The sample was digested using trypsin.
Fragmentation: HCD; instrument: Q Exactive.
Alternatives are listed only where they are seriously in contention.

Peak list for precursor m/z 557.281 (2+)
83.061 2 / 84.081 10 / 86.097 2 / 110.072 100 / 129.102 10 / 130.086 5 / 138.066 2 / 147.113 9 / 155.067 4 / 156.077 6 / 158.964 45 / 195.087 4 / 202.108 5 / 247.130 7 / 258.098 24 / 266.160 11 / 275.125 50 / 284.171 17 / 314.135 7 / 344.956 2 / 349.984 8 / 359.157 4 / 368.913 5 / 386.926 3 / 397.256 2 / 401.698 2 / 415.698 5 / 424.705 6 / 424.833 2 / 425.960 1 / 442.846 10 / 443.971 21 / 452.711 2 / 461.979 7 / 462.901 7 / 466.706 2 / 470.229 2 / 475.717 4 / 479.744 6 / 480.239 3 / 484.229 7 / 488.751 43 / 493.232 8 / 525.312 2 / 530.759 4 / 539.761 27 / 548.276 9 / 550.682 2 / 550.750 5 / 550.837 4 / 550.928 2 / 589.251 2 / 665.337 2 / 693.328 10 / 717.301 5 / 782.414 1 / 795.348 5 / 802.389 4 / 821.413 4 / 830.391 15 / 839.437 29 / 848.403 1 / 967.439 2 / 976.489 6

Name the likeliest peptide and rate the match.
HHGQEQLHK
Est. probability: 0.99

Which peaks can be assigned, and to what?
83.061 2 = unknown / 84.081 10 = imm(K-NH3) / 86.097 2 = imm(L/I) / 110.072 100 = imm(H) / 129.102 10 = y1-H2O / 130.086 5 = y1-NH3 / 138.066 2 = unknown / 147.113 9 = y1 / 155.067 4 = unknown / 156.077 6 = unknown / 158.964 45 = unknown / 195.087 4 = internal HG / 202.108 5 = unknown / 247.130 7 = a2 / 258.098 24 = unknown / 266.160 11 = y2-H2O / 275.125 50 = b2 / 284.171 17 = y2 / 314.135 7 = b3-H2O / 344.956 2 = unknown / 349.984 8 = unknown / 359.157 4 = b6++ / 368.913 5 = unknown / 386.926 3 = unknown / 397.256 2 = y3 / 401.698 2 = unknown / 415.698 5 = b7++ / 424.705 6 = unknown / 424.833 2 = unknown / 425.960 1 = unknown / 442.846 10 = unknown / 443.971 21 = unknown / 452.711 2 = unknown / 461.979 7 = unknown / 462.901 7 = unknown / 466.706 2 = unknown / 470.229 2 = unknown / 475.717 4 = b8-NH3++ / 479.744 6 = y8-H2O++ / 480.239 3 = y8-NH3++ / 484.229 7 = b8++ / 488.751 43 = y8++ / 493.232 8 = unknown / 525.312 2 = y4 / 530.759 4 = unknown / 539.761 27 = unknown / 548.276 9 = prec-H2O++ / 550.682 2 = unknown / 550.750 5 = unknown / 550.837 4 = unknown / 550.928 2 = unknown / 589.251 2 = b5 / 665.337 2 = unknown / 693.328 10 = unknown / 717.301 5 = b6 / 782.414 1 = y6 / 795.348 5 = unknown / 802.389 4 = a7 / 821.413 4 = unknown / 830.391 15 = b7 / 839.437 29 = y7 / 848.403 1 = unknown / 967.439 2 = b8 / 976.489 6 = y8

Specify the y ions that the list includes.
y1, y2, y3, y4, y6, y7 and y8.

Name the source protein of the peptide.
Dehydrin Rab18 (RAB18, P30185), residues 88 to 96; the same sequence is also encoded elsewhere (other genes: 2).

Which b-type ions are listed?
b2, b5, b6, b7 and b8.